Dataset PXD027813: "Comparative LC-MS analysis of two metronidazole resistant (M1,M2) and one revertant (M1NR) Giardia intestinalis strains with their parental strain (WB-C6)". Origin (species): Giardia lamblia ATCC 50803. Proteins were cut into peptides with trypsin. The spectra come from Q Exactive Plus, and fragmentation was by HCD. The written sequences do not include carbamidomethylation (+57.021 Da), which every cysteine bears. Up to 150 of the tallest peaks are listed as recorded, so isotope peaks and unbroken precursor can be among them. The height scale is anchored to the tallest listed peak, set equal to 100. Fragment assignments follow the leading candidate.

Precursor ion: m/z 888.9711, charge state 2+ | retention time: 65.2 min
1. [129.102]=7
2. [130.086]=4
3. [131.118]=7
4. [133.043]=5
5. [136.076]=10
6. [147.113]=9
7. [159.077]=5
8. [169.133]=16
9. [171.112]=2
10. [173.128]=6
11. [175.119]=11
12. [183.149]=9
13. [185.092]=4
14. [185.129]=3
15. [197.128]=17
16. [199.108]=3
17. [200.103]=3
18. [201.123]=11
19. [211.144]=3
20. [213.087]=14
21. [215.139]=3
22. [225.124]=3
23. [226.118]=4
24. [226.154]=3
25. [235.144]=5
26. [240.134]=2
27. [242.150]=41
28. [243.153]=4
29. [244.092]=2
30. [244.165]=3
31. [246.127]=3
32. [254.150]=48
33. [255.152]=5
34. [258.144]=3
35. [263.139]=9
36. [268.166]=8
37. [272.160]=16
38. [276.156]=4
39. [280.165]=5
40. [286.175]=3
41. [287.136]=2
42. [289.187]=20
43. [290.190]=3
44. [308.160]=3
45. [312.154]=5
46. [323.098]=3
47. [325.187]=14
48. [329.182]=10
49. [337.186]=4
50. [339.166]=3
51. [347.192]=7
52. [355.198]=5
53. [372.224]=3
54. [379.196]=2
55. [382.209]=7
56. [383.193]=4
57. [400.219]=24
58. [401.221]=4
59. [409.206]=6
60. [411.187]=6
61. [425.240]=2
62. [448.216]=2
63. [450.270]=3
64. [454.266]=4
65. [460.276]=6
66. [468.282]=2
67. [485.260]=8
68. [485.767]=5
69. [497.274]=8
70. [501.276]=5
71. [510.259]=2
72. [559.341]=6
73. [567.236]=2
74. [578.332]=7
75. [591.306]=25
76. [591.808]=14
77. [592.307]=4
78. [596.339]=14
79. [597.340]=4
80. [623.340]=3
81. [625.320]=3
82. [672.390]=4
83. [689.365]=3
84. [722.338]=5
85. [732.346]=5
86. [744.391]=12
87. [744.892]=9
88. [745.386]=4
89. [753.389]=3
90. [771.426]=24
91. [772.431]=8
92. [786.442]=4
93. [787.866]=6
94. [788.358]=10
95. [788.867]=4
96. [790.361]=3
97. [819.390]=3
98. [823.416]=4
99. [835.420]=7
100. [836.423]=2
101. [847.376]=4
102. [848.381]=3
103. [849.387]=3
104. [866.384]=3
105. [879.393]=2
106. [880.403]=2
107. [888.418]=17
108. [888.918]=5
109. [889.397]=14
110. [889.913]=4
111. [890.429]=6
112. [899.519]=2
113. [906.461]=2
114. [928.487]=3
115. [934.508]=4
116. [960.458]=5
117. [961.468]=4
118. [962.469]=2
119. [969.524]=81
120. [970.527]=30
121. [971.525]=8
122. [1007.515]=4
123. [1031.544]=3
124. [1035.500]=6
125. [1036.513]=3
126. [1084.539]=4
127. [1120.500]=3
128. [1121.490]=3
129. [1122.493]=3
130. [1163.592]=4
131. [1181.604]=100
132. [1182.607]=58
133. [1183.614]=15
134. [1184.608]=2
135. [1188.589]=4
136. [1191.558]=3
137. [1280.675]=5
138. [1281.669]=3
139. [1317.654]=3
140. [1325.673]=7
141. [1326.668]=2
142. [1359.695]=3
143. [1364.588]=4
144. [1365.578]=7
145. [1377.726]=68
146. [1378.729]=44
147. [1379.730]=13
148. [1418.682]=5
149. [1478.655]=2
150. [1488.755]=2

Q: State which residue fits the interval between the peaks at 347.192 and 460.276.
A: The spacing of 113.084 matches leucine or isoleucine (L/I), whose residue mass is 113.084.

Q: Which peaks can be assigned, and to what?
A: 147.113 [y1 +K] | 276.156 [y2 +E] | 347.192 [y3 +A] | 460.276 [y4 +I] | 559.341 [y5 +V] | 771.426 [y7 +PD] | 969.524 [y9 +PT] | 485.260 [y9 2+] | 1084.539 [y10 +D] | 1181.604 [y11 +P] | 591.306 [y11 2+] | 1280.675 [y12 +V] | 1377.726 [y13 +P] | 689.365 [y13 2+] | 753.389 [y14 2+ +Q] | 159.077 [b2 +AS] | 272.160 [b3 +I] | 400.219 [b4 +Q] | 497.274 [b5 +P] | 596.339 [b6 +V] | 1317.654 [b13] | 129.102 [y1-H2O] | 130.086 [y1-NH3] | 258.144 [y2-H2O] | 329.182 [y3-H2O] | 1163.592 [y11-H2O] | 1488.755 [y14-NH3] | 744.391 [y14-H2O 2+] | 254.150 [b3-H2O] | 382.209 [b4-H2O] | 383.193 [b4-NH3] | 578.332 [b6-H2O] | 244.165 [a3] | 372.224 [a4] | 169.133 [int PV-CO] | 171.112 [int PT-CO] | 173.128 [int SI-CO] | 185.092 [int PD-CO] | 185.129 [int IA] | 197.128 [int PV] | 199.108 [int PT] | 201.123 [int SI] | 213.087 [int PD] | 226.118 [int QP] | 242.150 [int IQ] | 312.154 [int VPD] | 325.187 [int QPV] | 409.206 [int PVPD] | 411.187 [int PDPT] | 425.240 [int PDVI] | 510.259 [int PTPDV] | 623.340 [int PTPDVI] | 625.320 [int PDVIAE] | 243.153 [int IQ isotope] | 255.152 [b3-H2O isotope] | 401.221 [b4 isotope] | 591.808 [y11 2+ isotope] | 592.307 [y11 2+ 2nd isotope] | 597.340 [b6 isotope] | 744.892 [y14-H2O 2+ isotope] | 772.431 [y7 isotope] | 970.527 [y9 isotope] | 971.525 [y9 2nd isotope] | 1182.607 [y11 isotope] | 1183.614 [y11 2nd isotope] | 1184.608 [y11 3rd isotope] | 1281.669 [y12 isotope] | 1378.729 [y13 isotope] | 1379.730 [y13 2nd isotope]

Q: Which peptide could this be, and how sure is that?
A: ASIQPVPDPTPDVIAEK, 99%

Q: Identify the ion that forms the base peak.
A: For m/z 1181.604, the assignment is y11: the last 11 residues (PDPTPDVIAEK), charge 1+.